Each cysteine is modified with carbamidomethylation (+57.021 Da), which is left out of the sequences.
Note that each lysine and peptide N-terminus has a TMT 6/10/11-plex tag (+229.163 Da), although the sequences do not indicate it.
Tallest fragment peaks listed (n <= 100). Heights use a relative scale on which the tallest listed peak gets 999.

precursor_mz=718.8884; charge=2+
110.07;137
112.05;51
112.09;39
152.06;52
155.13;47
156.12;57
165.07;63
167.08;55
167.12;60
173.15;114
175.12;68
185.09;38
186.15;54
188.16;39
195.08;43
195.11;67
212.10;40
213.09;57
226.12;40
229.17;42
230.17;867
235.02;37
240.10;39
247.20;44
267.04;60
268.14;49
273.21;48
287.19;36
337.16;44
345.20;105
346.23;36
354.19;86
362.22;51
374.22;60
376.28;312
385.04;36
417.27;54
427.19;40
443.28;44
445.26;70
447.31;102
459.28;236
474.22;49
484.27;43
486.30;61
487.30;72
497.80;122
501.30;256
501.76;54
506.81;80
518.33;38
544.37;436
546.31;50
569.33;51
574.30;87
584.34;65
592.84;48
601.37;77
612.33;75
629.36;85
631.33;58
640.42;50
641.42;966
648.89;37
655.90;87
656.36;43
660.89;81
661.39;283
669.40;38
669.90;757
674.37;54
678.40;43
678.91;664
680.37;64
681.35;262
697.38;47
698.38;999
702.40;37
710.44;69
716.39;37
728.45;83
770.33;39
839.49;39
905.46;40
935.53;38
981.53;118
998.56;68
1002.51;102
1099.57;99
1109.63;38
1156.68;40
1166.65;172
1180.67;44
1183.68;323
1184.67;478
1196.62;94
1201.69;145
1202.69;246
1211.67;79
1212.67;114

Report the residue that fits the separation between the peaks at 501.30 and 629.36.
Measured gap 128.06 versus residue mass 128.06: a match to glutamine (Q).

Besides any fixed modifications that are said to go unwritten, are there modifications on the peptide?
Yes, it is modified: phosphorylation on S4.

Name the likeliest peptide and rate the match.
DRQS[+79.9663]PPAK
Chance of being right: 0.99

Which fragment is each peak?
y1 at 376.28, y2 at 447.31, y3 at 544.37, y4 at 641.42, b1 at 345.20, b2 at 501.30, b3 at 629.36, y5-H3PO4 at 710.44, y7-H3PO4²⁺ at 497.80, b2-NH3 at 484.27, b3-NH3 at 612.33, b4-H3PO4 at 698.38, a3 at 601.37, prec-H3PO4²⁺ at 669.90, immonium R-NH3 at 112.09, whole tag at 230.17

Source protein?
Zinc finger CCCH domain-containing protein 18 (Zc3h18, Q0P678), residues 835 to 842.

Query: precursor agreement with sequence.
Theory gives m/z 718.8868; the error is then +2.2 ppm.

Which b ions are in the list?
b1, b2 and b3.